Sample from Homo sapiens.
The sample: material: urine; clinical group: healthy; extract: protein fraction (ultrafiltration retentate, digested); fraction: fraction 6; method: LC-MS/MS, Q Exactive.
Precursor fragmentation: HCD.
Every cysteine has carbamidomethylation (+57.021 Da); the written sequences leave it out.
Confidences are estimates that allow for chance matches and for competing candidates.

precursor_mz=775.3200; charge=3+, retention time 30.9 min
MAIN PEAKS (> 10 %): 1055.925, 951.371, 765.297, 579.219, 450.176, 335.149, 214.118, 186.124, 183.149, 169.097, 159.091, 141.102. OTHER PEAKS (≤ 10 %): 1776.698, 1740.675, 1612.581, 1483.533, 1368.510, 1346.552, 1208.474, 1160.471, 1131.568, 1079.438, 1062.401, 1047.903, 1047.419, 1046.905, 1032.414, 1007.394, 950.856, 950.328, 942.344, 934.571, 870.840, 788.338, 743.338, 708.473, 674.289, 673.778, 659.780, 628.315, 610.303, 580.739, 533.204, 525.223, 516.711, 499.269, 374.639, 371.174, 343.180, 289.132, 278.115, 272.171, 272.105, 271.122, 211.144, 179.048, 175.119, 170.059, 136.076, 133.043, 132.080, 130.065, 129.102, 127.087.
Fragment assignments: imm. C(cam) = 133.043 | imm. W = 159.091 | y1 = 175.119 | PL-CO internal = 183.149 | a2 = 186.124 | PL internal = 211.144 | b2 = 214.118 | CK internal = 289.132 | y2 = 335.149 | PLC internal = 371.174 | y5-NH3²⁺ = 374.639 | y3 = 450.176 | PLCK internal = 499.269 | CKED internal = 533.204 | y4 = 579.219 | PLCKE internal = 628.315 | PLCKED internal = 743.338 | y5 = 765.297 | y12²⁺ = 870.840 | y13-NH3²⁺ = 942.344 | y13²⁺ = 950.856 | y6 = 951.371 | y14²⁺ = 1007.394 | y15-NH3²⁺ = 1047.419 | y15²⁺ = 1055.925 | y7-NH3 = 1062.401 | y7 = 1079.438 | y8 = 1208.474 | y9 = 1368.510 | y10 = 1483.533 | y11 = 1612.581 | y12 = 1740.675
Suggested sequence: NVPLCKEDCEQWWEDCR (almost certain, 99%)
PTMs: only the fixed ones
Molecular formula: C97H142N28O33S3
Theoretical neutral mass: 2322.9456 Da
Precursor error: -3.2 ppm
Backbone bonds with an ion: 15 of 16
Protein: Folate receptor alpha (FOLR1, P15328)
Position in protein: 131-147
Precursor neutral mass: 2322.938 Da